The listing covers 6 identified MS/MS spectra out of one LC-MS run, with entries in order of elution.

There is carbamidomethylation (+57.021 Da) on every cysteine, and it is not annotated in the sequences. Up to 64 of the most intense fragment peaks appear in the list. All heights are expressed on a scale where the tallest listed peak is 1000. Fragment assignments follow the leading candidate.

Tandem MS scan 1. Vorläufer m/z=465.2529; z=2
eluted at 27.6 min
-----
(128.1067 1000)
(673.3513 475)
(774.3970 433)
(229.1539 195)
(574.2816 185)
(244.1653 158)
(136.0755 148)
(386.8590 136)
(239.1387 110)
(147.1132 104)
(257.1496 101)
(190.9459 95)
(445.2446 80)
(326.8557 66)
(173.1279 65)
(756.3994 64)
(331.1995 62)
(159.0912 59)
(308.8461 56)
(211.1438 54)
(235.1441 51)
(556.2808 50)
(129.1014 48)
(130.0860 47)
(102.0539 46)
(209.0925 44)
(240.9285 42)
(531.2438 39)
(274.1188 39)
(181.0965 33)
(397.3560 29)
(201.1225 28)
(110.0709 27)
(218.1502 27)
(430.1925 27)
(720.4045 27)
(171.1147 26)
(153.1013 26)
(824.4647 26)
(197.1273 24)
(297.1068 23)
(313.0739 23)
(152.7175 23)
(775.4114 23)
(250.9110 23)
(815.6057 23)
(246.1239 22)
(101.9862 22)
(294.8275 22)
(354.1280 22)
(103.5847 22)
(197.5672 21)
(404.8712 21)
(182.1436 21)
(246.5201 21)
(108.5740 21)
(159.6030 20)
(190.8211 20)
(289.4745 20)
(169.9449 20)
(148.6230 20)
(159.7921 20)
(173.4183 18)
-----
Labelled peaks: 147.1132 y1; 244.1653 y2; 331.1995 y3; 445.2446 y4; 574.2816 y5; 673.3513 y6; 774.3970 y7; 257.1496 b2; 129.1014 y1-18; 130.0860 y1-17; 556.2808 y5-18; 756.3994 y7-18; 239.1387 b2-18; 128.1067 a1; 229.1539 a2; 173.1279 int. TV-28; 201.1225 int. TV; 430.1925 int. VENS; 102.0539 imm E
Proposed peptide: [+42.0106]-LTVENSPK
Match confidence: good, 90%

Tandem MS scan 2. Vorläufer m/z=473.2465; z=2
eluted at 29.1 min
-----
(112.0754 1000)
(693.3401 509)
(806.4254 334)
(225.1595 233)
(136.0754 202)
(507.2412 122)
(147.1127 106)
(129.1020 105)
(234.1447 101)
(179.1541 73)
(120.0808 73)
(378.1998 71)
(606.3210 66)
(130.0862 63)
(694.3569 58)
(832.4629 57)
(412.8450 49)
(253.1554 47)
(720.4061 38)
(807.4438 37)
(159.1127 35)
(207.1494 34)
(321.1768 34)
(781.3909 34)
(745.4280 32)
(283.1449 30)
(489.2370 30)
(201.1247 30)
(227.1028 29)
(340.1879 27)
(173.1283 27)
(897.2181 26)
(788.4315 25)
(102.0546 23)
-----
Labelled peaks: 147.1127 y1; 234.1447 y2; 321.1768 y3; 378.1998 y4; 507.2412 y5; 693.3401 y7; 806.4254 y8; 253.1554 b2; 340.1879 b3; 129.1020 y1-18; 130.0862 y1-17; 112.0754 a1; 225.1595 a2; 173.1283 int. IS-28; 201.1247 int. IS; 102.0546 imm E
Proposed peptide: [+42.0106]-PISVEGSSK
Match confidence: firm, 99%

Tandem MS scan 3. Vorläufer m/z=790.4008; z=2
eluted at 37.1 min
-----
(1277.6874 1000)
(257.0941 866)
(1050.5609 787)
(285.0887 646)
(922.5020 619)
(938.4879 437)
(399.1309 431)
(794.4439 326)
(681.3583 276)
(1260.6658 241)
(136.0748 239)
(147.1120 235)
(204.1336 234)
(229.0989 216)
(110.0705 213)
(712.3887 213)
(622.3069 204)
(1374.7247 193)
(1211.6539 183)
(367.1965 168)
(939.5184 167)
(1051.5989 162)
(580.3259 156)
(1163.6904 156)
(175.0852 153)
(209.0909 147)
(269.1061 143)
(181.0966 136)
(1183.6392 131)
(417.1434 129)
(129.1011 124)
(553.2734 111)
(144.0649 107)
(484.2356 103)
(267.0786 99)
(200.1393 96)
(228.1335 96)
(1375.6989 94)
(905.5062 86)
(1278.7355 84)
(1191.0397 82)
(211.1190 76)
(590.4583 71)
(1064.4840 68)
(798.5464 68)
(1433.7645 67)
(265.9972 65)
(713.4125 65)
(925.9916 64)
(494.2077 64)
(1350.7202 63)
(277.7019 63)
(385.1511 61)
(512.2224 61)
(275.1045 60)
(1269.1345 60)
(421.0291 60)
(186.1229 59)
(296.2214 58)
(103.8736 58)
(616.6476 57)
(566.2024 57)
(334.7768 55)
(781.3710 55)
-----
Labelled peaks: 147.1120 y1; 681.3583 y5; 794.4439 y6; 922.5020 y7; 1050.5609 y8; 1277.6874 y10; 417.1434 b3; 129.1011 y1-18; 1260.6658 y10-17; 285.0887 b2-18; 399.1309 b3-18; 144.0649 a1; 275.1045 a2; 200.1393 int. NI-28; 228.1335 int. NI; 136.0748 imm Y
Proposed peptide: [+42.0106]-EMNIQQLTNYRK
Match confidence: firm, 99%

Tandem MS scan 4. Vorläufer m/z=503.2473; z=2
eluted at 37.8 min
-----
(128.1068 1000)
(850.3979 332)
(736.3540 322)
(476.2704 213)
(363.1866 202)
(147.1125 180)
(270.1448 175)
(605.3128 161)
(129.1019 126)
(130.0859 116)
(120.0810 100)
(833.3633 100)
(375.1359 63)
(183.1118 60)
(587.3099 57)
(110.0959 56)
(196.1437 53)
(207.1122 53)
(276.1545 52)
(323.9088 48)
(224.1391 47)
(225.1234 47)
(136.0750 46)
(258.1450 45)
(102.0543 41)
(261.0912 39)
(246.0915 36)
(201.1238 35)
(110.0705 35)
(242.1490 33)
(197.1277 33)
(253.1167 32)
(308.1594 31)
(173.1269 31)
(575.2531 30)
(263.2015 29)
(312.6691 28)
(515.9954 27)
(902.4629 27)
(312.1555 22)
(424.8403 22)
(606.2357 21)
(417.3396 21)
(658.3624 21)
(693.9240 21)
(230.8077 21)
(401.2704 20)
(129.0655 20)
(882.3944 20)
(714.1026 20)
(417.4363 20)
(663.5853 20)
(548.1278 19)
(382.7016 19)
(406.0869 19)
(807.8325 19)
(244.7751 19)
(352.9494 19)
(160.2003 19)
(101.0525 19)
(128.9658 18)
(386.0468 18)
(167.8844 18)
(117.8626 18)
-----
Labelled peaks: 147.1125 y1; 276.1545 y2; 363.1866 y3; 476.2704 y4; 605.3128 y5; 736.3540 y6; 850.3979 y7; 270.1448 b2; 129.1019 y1-18; 130.0859 y1-17; 258.1450 y2-18; 833.3633 y7-17; 253.1167 b2-17; 128.1068 a1; 242.1490 a2; 173.1269 int. LS-28; 183.1118 int. LS-18; 201.1238 int. LS; 246.0915 int. NM; 261.0912 int. ME; 102.0543 imm E
Proposed peptide: [+42.0106]-LNMELSEK
Match confidence: firm, 99%

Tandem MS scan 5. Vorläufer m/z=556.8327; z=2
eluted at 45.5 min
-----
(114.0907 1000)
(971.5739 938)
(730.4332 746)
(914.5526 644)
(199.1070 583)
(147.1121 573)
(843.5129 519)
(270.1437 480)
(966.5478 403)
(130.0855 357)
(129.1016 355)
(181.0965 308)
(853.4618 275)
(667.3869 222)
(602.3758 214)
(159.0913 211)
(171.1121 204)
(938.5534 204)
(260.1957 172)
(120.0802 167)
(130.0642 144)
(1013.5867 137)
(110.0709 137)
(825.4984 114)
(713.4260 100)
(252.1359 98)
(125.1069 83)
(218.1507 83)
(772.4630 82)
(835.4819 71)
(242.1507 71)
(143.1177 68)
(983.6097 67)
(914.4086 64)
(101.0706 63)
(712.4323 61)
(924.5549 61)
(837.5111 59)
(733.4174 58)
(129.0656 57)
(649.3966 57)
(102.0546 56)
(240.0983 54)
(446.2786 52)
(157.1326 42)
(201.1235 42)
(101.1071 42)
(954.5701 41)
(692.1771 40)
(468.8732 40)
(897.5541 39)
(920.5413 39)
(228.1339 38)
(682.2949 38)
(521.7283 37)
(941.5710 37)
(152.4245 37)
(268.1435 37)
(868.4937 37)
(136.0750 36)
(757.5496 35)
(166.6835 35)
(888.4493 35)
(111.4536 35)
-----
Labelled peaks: 147.1121 y1; 260.1957 y2; 446.2786 y3; 602.3758 y4; 730.4332 y5; 843.5129 y6; 914.5526 y7; 971.5739 y8; 199.1070 b2; 270.1437 b3; 667.3869 b6; 853.4618 b7; 966.5478 b8; 129.1016 y1-18; 130.0855 y1-17; 181.0965 b2-18; 252.1359 b3-18; 114.0907 a1; 171.1121 a2; 242.1507 a3; 938.5534 a8; 129.0656 int. GA; 101.0706 imm Q; 101.1071 imm K; 159.0913 imm W
Proposed peptide: [+42.0106]-VGAIQRWLK
Match confidence: firm, 99%

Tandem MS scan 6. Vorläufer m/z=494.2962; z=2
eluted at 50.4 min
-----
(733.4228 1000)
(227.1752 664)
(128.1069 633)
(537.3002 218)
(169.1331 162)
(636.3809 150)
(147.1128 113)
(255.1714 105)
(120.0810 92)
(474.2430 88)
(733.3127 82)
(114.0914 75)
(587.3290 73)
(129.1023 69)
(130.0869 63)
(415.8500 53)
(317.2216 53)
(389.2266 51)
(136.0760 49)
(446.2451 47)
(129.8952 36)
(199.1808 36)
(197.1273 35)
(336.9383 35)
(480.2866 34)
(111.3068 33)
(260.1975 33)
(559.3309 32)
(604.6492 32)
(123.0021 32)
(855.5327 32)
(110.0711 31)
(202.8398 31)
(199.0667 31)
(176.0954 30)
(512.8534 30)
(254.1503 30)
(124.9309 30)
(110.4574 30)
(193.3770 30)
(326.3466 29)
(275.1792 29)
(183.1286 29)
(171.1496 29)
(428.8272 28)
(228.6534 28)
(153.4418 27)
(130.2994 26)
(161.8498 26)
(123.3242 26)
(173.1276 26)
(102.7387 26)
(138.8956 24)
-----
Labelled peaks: 147.1128 y1; 260.1975 y2; 317.2216 y3; 480.2866 y4; 537.3002 y5; 636.3809 y6; 733.4228 y7; 255.1714 b2; 129.1023 y1-18; 130.0869 y1-17; 128.1069 a1; 227.1752 a2; 169.1331 int. VP-28; 197.1273 int. VP; 254.1503 int. PVG; 136.0760 imm Y
Proposed peptide: [+42.0106]-LVPVGYGIK
Match confidence: firm, 99%

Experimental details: Organism: Homo sapiens. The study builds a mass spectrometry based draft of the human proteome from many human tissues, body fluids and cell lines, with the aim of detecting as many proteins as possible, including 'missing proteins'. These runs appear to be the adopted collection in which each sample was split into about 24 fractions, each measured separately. Digestion: trypsin. The method of fragmentation was HCD.